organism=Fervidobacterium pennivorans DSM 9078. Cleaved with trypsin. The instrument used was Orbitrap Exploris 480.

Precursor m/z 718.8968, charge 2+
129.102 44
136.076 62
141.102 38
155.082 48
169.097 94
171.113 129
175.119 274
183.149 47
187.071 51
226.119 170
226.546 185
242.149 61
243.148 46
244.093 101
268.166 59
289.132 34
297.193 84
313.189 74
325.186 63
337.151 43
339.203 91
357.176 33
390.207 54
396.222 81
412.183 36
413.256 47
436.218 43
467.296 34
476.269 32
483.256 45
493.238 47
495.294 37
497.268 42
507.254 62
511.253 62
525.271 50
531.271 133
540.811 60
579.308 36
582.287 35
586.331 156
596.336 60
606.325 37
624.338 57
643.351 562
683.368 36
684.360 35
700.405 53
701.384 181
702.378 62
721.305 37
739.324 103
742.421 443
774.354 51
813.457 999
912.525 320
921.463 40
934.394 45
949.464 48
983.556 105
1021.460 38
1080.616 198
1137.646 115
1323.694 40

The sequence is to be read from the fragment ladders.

The uncharged mass of the precursor at m/z 718.8968 (2+) is 1435.779 Da.

y series from the C-terminal end, starting value H2O + H+ (19.018):
y1 175.119: +156.101 = R
y3 390.207: +215.088 = possibly N + T, or Q + S
y5 586.331: +196.124 = possibly P + V
y6 643.351: +57.020 = G
y7 742.421: +99.070 = V
y8 813.457: +71.036 = A
y9 912.525: +99.068 = V
y10 983.556: +71.031 = A
y11 1080.616: +97.060 = P
y12 1137.646: +57.030 = G
y14 1323.694: +186.048 = possibly A + D, or E + G
Taking the last y ion from MH+ leaves 113.09 = L/I

b-ion series, N-terminus onward, starting at 1.007 (a proton):
b2 171.113: +170.106 = possibly A + V, or G + L/I
b ion 357.176: +186.063 = possibly W, or A + D, or E + G
b ion 525.271: +168.095 = possibly A + P
b ion 624.338: +99.067 = V

Joining the ladders at b 171.113 and y 1323.694: 57.01 = G
Joining the ladders at b 171.113 and y 1137.646: 129.03 = E

Reading, N- to C-terminus: LGEGPAVAVG[gap 196.124][gap 215.088]R (unresolved stretches are given as masses). Each L may be isoleucine.

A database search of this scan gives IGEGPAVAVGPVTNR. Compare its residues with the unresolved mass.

PV accounts for the 196.124 gap (calc. 196.121).
TN accounts for the 215.088 gap (calc. 215.091).
Peptide mass: 1435.778 Da (calculated).

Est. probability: 99%
Fragment annotation:
mz,ion
141.102,internal-PA-CO
155.082,internal-GP
169.097,internal-PA
171.113,b2
175.119,y1
187.071,internal-GE
226.119,internal-GPA
242.149,internal-AVA
244.093,internal-GEG
268.166,internal-PAV
325.186,internal-GPAV
339.203,internal-PAVA
357.176,b4
390.207,y3
436.218,b5-H2O
495.294,internal-PAVAVG
507.254,b6-H2O
525.271,b6
540.811,y11++
586.331,y5
606.325,b7-H2O
624.338,b7
643.351,y6
742.421,y7
813.457,y8
912.525,y9
983.556,y10
1080.616,y11
1137.646,y12
1323.694,y14